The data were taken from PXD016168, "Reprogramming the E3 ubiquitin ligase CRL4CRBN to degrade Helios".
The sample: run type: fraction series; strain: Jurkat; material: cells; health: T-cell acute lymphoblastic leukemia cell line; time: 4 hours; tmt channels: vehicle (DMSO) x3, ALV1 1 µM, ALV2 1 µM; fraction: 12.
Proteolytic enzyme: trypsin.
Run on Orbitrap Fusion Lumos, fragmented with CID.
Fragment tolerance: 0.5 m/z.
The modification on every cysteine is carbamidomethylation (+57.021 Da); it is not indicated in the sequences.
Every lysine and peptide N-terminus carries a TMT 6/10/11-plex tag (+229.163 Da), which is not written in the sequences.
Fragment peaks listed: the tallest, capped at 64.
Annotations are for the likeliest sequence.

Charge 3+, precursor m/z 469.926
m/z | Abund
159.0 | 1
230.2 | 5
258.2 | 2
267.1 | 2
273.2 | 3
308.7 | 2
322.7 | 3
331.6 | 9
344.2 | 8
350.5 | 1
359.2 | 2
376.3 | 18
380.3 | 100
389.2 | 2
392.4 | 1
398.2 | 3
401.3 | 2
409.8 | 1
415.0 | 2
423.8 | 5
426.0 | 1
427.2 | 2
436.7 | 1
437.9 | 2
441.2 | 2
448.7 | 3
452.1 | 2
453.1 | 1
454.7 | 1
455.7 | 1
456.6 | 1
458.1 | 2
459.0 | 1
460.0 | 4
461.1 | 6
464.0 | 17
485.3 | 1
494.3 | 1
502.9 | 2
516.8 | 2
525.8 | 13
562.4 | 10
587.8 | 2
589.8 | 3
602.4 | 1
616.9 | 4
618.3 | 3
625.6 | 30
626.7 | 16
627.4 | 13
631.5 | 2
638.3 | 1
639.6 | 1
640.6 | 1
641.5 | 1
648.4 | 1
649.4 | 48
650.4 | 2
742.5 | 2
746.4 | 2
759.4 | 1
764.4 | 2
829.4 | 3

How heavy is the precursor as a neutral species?
It comes to 1406.756 Da, via (m/z − 1.00728) × 3.

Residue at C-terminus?
That is lysine (K).

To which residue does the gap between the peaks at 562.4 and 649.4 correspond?
The gap is 87.0, which matches serine (S), residue mass 87.0.

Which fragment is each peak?
380.3 [b4++] | 649.4 [y3+] | 376.3 [y1+] | 464.0 [parent-H2O+++] | 525.8 [y6++] | 627.4 [b3-NH3+] | 562.4 [y2+] | 423.8 [b5++] | 829.4 [b5-NH3+] | 322.7 [b3++] | 258.2 [b2++] | 359.2 [b1+] | 631.5 [y3-H2O+] | 650.4 [y3+ iso1]

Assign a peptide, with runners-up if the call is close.
EREDSWK
Assignment confidence: 0.99

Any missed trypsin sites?
The missed-cleavage count is 1, with no cut after R2.

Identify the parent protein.
Trinucleotide repeat-containing gene 6B protein (TNRC6B, Q9UPQ9), residues 452 to 458.

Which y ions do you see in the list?
y1, y2, y3 and y6.

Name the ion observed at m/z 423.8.
Identity of m/z 423.8: b5++ - the first 5 residues (EREDS), charge 2+.